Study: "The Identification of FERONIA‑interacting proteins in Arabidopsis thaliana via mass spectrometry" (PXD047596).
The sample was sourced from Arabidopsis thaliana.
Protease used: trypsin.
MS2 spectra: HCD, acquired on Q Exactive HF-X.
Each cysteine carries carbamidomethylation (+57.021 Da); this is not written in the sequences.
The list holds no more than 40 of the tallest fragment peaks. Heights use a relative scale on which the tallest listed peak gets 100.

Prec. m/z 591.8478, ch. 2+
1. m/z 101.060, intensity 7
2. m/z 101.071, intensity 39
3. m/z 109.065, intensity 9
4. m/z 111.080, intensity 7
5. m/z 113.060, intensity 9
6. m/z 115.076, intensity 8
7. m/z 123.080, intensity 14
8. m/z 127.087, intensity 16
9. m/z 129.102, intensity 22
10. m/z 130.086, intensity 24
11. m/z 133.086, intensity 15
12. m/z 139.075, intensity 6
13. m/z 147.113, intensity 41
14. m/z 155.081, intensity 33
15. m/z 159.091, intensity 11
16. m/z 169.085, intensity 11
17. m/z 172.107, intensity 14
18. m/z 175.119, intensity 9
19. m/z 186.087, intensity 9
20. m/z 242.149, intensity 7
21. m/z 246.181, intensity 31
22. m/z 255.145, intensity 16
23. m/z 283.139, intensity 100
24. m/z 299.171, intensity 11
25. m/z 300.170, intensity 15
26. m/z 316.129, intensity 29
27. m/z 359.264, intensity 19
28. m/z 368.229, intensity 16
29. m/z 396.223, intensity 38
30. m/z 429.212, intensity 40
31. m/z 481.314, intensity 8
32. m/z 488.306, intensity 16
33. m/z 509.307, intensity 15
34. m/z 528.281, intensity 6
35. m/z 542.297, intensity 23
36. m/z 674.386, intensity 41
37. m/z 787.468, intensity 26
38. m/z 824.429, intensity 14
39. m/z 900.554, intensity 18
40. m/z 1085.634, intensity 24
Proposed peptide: PGQLIWEIVK
P(correct): 99%
Elemental formula: C57H91N13O14
Theoretical neutral mass: 1181.6808 Da
Intensity explained: 87%
Cleavages seen: 9 of 9
Explained peaks: 101.071 (imm(Q)) | 127.087 (a2) | 129.102 (y1-H2O) | 130.086 (y1-NH3) | 147.113 (y1) | 155.081 (b2) | 159.091 (imm(W)) | 186.087 (GQ internal) | 242.149 (QL internal) | 246.181 (y2) | 255.145 (a3) | 283.139 (b3) | 299.171 (GQL internal) | 300.170 (IW internal) | 316.129 (WE internal) | 359.264 (y3) | 368.229 (a4) | 396.223 (b4) | 429.212 (IWE internal) | 481.314 (a5) | 488.306 (y4) | 509.307 (b5) | 528.281 (WEIV internal) | 542.297 (LIWE internal) | 674.386 (y5) | 787.468 (y6) | 824.429 (b7) | 900.554 (y7) | 1085.634 (y9)